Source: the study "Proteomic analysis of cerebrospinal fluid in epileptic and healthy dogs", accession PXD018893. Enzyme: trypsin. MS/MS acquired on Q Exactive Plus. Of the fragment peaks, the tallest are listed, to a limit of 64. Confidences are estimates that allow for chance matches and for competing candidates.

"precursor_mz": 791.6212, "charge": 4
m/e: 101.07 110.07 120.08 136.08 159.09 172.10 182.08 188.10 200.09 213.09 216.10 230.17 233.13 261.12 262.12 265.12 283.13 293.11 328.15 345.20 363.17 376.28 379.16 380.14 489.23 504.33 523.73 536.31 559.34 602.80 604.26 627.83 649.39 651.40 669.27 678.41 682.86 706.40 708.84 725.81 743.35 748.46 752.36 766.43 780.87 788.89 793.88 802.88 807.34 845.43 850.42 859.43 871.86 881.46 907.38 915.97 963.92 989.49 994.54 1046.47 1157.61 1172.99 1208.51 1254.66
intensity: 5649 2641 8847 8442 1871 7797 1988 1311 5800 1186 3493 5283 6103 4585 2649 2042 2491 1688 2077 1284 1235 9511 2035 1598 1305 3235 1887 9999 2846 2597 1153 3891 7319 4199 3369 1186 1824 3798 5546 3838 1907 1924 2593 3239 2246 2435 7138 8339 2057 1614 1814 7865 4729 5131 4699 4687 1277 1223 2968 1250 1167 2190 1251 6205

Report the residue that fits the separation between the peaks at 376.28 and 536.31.
The residue mass of cysteine (C) with carbamidomethylation is 160.03, which matches the gap of 160.03.

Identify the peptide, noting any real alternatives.
[TMT6plex]-RDEDEGDMC[Carbamidomethyl]LYEALSDTDAVLC[Carbamidomethyl]K[TMT6plex]
Assignment confidence: 98%

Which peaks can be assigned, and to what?
immonium Y at 136.08; intact tag at 230.17; y1+ at 376.28; b7++ at 523.73; y2+ at 536.31; y3+ at 649.39; b9++ at 669.27; b10++ at 725.81; y4+ at 748.46; b11++ at 807.34; b12++ at 871.86; b13++ at 907.38; b14++ at 963.92; b7+ at 1046.47; b18++ at 1172.99; b19++ at 1208.51

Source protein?
Phosphatidylethanolamine binding protein 4 (A0A8C0THS2), residues 145 to 167 (other genes whose proteins hold it: 2).